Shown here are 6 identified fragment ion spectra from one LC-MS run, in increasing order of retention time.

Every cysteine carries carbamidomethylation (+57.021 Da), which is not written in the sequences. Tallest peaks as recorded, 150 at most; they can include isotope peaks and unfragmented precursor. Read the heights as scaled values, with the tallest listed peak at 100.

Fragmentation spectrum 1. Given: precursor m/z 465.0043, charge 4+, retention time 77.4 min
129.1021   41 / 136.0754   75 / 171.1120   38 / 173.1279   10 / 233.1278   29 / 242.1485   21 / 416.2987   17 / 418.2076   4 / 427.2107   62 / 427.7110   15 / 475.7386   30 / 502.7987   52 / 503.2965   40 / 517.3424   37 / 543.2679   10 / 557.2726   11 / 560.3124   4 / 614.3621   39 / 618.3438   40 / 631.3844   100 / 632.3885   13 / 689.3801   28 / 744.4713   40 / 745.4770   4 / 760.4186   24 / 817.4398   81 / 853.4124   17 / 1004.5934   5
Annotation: y3 +LRK at 416.2987, y4 +T at 517.3424, y5 +N at 631.3844, y6 +L at 744.4713, y8 +PY at 1004.5934, y8++ at 502.7987, y9++ +D at 560.3124, b8 at 853.4124, b8++ at 427.2107, b9++ +P at 475.7386, b10++ +Y at 557.2726, y1-H2O at 129.1021, y5-NH3 at 614.3621, b8-H2O++ at 418.2076, int LQ at 242.1485, immonium Y at 136.0754, b8++ isotope at 427.7110, y8++ isotope at 503.2965, y5 isotope at 632.3885, y6 isotope at 745.4770
Peptide: SKGHSLQDPYLNTLRK (fairly confident, 90%)

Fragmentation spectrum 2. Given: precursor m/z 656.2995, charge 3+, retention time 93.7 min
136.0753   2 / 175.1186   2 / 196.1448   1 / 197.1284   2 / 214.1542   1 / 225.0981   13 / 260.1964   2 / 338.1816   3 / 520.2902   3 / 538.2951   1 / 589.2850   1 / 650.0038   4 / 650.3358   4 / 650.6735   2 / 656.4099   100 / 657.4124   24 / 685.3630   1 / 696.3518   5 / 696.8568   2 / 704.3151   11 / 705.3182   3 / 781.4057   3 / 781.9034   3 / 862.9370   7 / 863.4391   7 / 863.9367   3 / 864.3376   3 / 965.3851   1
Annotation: y5 at 704.3151, y6 +C at 864.3376, y7 +T at 965.3851, b2 +SH at 225.0981, b3 +I at 338.1816, b5 +TV at 538.2951, b6 +F at 685.3630, b5-H2O at 520.2902, immonium Y at 136.0753, y5 isotope at 705.3182
Peptide: SHITVFTDTTCPYCHK (fairly confident, 90%)

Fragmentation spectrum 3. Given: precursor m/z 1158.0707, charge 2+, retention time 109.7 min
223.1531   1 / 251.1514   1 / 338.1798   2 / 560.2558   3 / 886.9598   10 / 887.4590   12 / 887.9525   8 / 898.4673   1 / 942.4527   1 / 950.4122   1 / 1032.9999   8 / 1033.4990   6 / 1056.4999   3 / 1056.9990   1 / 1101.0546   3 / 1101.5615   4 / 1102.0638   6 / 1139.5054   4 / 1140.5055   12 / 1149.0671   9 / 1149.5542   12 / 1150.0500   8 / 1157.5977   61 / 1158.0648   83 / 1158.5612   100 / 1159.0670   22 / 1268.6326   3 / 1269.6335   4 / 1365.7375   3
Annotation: y8 at 898.4673, y12 at 1365.7375, y18++ at 1032.9999, b2 +HI at 251.1514, b5 +GHD at 560.2558, b8 +FEN at 950.4122, b16++ at 942.4527, b18++ +VE at 1056.4999, a2 at 223.1531, parent-H2O++ at 1149.0671, parent-NH3++ at 1149.5542, parent++ at 1158.0648, y18++ isotope at 1033.4990, b18++ isotope at 1056.9990, parent-NH3++ isotope at 1150.0500, parent++ isotope at 1158.5612, parent++ 2nd isotope at 1159.0670
Peptide: HIGHDFENPLAWSHNKVEGK (fairly confident, 90%)

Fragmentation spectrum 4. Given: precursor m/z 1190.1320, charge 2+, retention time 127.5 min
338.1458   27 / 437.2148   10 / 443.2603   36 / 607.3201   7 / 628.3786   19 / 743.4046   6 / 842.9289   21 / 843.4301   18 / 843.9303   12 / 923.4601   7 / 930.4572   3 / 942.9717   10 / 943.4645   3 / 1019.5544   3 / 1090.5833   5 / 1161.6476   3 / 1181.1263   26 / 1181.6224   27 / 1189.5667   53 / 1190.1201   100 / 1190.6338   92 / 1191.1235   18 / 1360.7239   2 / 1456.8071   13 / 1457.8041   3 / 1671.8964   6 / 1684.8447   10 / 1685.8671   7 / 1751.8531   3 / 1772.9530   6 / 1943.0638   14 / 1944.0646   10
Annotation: y4 at 443.2603, y6 +GK at 628.3786, y7 +D at 743.4046, y9 +YI at 1019.5544, y13 at 1456.8071, y16 +GGT at 1671.8964, y17 +T at 1772.9530, y19 +GL at 1943.0638, b3 +EAH at 338.1458, b4 +V at 437.2148, b6 +GL at 607.3201, b10 at 923.4601, b14 at 1360.7239, parent-H2O++ at 1181.1263, parent-H2O++ isotope at 1181.6224, y13 isotope at 1457.8041, y19 isotope at 1944.0646
Peptide: EAHVGLTGGTPNLIYIDGKPAQK (fairly confident, 90%)

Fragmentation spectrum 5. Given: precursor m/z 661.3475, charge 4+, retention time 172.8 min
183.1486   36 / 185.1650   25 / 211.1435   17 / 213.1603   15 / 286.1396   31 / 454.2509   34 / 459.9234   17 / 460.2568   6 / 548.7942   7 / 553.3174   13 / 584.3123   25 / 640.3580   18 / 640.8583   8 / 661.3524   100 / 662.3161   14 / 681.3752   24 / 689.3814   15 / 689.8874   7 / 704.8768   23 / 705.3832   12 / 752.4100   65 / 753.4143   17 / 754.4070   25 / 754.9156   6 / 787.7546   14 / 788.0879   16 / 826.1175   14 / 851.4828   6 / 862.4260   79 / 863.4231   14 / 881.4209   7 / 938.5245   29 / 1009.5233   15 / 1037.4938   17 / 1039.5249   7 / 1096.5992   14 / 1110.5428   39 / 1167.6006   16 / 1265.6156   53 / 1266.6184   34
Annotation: y4 at 454.2509, y5 +V at 553.3174, y6 +Q at 681.3752, y7 +A at 752.4100, y8 +V at 851.4828, y9 +S at 938.5245, y11 +SA at 1096.5992, y11++ at 548.7942, y12 +A at 1167.6006, y12++ at 584.3123, y14++ +PL at 689.3814, y14+++ at 459.9234, b3 +VGE at 286.1396, b9 at 1037.4938, b11 +VE at 1265.6156, int PL-CO at 183.1486, int PL at 211.1435, y14+++ isotope at 460.2568, y14++ isotope at 689.8874, y7 isotope at 753.4143, b11 isotope at 1266.6184
Peptide: VGEVFSRFDVEPLASASVAQVHAAR (fairly confident, 90%)

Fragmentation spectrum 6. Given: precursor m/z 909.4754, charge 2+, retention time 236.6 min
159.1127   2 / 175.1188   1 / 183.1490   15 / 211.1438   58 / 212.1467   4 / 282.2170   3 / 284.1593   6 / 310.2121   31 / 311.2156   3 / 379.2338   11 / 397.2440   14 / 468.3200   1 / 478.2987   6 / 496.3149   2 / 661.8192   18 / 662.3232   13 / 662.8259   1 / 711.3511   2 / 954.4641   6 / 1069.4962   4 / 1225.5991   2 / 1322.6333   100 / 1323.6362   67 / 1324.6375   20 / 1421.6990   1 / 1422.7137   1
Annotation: y1 +R at 175.1188, y7 at 954.4641, y8 +D at 1069.4962, y11 +PGV at 1322.6333, y11++ at 661.8192, y12 +V at 1421.6990, y12++ at 711.3511, b3 +SVP at 284.1593, b4 +L at 397.2440, b5 +V at 496.3149, b4-H2O at 379.2338, b5-H2O at 478.2987, a2 at 159.1127, a5 at 468.3200, int PL-CO at 183.1490, int PL at 211.1438, int VPL at 310.2121, int PL isotope at 212.1467, int VPL isotope at 311.2156, y11++ isotope at 662.3232, y11++ 2nd isotope at 662.8259, y11 isotope at 1323.6362, y11 2nd isotope at 1324.6375, y12 isotope at 1422.7137
Peptide: SVPLVPGVDFFNELER (fairly confident, 90%)

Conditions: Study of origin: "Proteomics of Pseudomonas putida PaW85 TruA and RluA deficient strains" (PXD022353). Organism: Pseudomonas putida KT2440. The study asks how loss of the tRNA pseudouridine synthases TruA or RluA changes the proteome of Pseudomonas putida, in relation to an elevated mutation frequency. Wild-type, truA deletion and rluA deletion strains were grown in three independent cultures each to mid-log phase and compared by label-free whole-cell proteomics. Recorded for this sample: strain: PaW85 (KT2440 isogenic); material: whole cells; genotype: wild type; medium: M9 glucose + casamino acids; time: mid-log phase. Protein digestion was performed with trypsin. Run on LTQ Orbitrap XL.